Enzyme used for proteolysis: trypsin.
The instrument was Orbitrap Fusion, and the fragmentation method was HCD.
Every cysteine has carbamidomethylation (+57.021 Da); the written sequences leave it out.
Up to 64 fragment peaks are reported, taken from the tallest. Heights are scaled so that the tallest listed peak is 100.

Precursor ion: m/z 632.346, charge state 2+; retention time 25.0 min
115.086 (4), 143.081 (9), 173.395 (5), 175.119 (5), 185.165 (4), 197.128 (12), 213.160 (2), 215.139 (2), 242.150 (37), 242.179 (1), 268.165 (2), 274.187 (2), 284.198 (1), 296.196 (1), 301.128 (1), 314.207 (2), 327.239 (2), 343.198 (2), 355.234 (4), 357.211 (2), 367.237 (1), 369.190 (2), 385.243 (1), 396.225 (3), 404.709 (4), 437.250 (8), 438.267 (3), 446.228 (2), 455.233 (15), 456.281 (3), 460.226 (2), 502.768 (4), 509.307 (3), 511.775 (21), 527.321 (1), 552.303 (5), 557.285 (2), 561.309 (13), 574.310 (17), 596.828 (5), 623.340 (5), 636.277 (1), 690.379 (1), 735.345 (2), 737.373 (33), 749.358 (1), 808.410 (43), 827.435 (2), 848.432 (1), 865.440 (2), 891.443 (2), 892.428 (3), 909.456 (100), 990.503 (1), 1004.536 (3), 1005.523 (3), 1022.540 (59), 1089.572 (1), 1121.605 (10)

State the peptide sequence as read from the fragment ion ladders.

For the precursor at m/z 632.346 in charge state 2+, the neutral mass is 1262.677 Da.

For the y series, read from the C-terminus and start from water plus a proton (19.018):
y1 175.119: +156.101 = R
y2 274.187: +99.068 = V
y3 437.250: +163.063 = Y
y4 574.310: +137.060 = H
y5 737.373: +163.063 = Y
y6 808.410: +71.037 = A
y7 909.456: +101.046 = T
y8 1022.540: +113.084 = L/I
y9 1121.605: +99.065 = V
MH+ minus the last y ion: 142.08 = a gap consistent with A + A

In the b series, reading runs from the N-terminus and begins at a proton (1.007):
b2 143.081: +142.074 = a gap consistent with A + A
b3 242.150: +99.069 = V
b4 355.234: +113.084 = L/I
b5 456.281: +101.047 = T
b6 527.321: +71.040 = A
b7 690.379: +163.058 = Y
b8 827.435: +137.056 = H
b9 990.503: +163.068 = Y
b10 1089.572: +99.069 = V
MH+ less water exceeds the last b ion by 156.10, corresponding to R

These singly charged ions give only part of the sequence: [142.074]VLTAYHYVR. Read L as L or I.

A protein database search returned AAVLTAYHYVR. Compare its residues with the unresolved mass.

- AA: calculated 142.074, observed 142.074
Its calculated mass is 1262.677 Da, and the precursor gives 1262.677.

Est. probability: 99%
Fragment annotation: 175.119: y_1, 274.187: y_2, 437.250: y_3, 574.310: y_4, 737.373: y_5, 369.190: y_5++, 808.410: y_6, 404.709: y_6++, 909.456: y_7, 455.233: y_7++, 1022.540: y_8, 511.775: y_8++, 1121.605: y_9, 561.309: y_9++, 596.828: y_10++, 143.081: b_2, 242.150: b_3, 355.234: b_4, 456.281: b_5, 527.321: b_6, 690.379: b_7, 827.435: b_8, 990.503: b_9, 1089.572: b_10, 557.285: y_4-NH3, 891.443: y_7-H2O, 892.428: y_7-NH3, 446.228: y_7-H2O++, 1004.536: y_8-H2O, 1005.523: y_8-NH3, 502.768: y_8-H2O++, 552.303: y_9-H2O++, 438.267: b_5-H2O, 509.307: b_6-H2O, 115.086: a_2, 327.239: a_4, 623.340: prec-H2O++, 185.165: int(VL-CO), 197.128: int(LT-H2O), 213.160: int(VL), 215.139: int(LT), 284.198: int(AVL), 296.196: int(VLT-H2O), 301.128: int(YH), 314.207: int(VLT), 385.243: int(AVLT)